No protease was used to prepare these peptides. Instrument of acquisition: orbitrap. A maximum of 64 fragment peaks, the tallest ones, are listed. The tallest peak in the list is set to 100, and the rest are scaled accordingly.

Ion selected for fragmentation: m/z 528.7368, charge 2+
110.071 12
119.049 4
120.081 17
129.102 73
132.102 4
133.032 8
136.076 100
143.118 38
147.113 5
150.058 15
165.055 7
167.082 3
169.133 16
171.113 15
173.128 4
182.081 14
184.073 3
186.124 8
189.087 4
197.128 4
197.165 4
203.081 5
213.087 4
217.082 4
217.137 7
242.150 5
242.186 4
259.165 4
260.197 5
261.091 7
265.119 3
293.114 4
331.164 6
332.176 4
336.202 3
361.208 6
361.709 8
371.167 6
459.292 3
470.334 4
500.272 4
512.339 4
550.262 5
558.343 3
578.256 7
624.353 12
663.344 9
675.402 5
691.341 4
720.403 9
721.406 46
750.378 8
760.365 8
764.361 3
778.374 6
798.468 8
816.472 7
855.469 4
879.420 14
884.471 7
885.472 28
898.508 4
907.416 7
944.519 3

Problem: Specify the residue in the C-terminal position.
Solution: M = methionine.

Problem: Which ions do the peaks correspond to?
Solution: 136.076 immonium Y; 150.058 y1+; 261.091 y2-H2O+; 265.119 a2+; 293.114 b2+; 550.262 a4+; 578.256 b4+; 663.344 a5+; 691.341 b5+; 750.378 a6+; 760.365 b6-H2O+; 764.361 y6+; 778.374 b6+; 879.420 a7+; 907.416 b7+

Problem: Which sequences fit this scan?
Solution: YERELSEM
Confidence: 0.99